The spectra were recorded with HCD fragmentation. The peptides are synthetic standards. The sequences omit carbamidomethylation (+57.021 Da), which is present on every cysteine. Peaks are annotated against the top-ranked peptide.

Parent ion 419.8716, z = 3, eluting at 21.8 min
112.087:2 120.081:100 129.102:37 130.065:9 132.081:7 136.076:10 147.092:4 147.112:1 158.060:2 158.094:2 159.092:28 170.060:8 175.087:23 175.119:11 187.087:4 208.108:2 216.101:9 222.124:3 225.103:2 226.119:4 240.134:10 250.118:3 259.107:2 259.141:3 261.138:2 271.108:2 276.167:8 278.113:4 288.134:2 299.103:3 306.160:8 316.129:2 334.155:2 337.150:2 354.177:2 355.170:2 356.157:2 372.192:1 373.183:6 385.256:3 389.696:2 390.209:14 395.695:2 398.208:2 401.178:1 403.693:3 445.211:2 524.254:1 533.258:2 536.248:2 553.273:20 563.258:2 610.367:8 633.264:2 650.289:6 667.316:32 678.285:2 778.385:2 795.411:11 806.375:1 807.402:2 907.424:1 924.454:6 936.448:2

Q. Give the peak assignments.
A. y1 175.12 | y2 276.17 | y3 390.21 | y4 553.27 | y5 667.32 | y6 795.41 | y6++ 398.21 | y7 924.45 | b2 334.16 | y1-NH3 158.09 | y2-NH3 259.14 | y3-NH3 373.18 | y4-NH3 536.25 | y5-NH3 650.29 | y6-NH3 778.39 | y6-NH3++ 389.70 | y7-NH3 907.42 | a2 306.16 | int. NY-CO 250.12 | int. NY 278.11 | int. WE-CO 288.13 | int. WE 316.13 | R-NH3 immonium 112.09 | F immonium 120.08 | Y immonium 136.08 | W immonium 159.09

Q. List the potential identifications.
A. FWEKNYNTR
Est. probability: 99%
Lower-ranked matches: none

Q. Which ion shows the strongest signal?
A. The peak at m/z 120.081 comes from F immonium, that is, the immonium ion of phenylalanine.